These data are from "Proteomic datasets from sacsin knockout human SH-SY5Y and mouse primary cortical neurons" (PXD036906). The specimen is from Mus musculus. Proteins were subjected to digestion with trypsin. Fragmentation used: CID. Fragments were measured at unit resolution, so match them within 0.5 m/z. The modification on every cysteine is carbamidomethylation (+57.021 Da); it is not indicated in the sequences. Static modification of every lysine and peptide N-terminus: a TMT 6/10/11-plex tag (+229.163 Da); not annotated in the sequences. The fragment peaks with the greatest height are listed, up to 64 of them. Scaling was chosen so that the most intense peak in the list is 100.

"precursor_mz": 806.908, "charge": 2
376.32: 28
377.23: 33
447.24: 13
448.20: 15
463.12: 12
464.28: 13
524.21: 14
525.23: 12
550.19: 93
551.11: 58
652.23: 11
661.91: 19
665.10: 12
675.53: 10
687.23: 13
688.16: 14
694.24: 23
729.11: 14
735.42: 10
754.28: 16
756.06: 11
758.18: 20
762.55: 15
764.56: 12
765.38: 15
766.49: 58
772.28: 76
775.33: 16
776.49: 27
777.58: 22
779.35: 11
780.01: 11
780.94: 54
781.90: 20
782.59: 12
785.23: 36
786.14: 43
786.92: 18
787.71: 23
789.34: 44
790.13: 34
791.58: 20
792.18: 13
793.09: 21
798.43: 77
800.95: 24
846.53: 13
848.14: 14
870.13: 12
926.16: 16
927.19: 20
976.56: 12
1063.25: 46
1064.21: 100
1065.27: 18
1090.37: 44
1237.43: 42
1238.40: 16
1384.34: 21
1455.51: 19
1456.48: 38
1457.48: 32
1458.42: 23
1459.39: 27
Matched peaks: y1 +K at 376.32; y2 +S at 463.12; y3 +S at 550.19; y4 +D at 665.10; y5 +T at 766.49; y6 +C at 926.16; b1 +F at 377.23; b2 +F at 524.21; b3 +Y at 687.23; b6 +CTD at 1063.25; b8 +SS at 1237.43; b8+i at 1238.40
Best hit: FFYCTDSSK - 99%
Modified residues: only the fixed ones | Calculated mass: 1611.8009 Da | Share of listed intensity explained: 23% | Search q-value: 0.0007 | Species: Mus musculus | Residues whose order the peaks leave open: none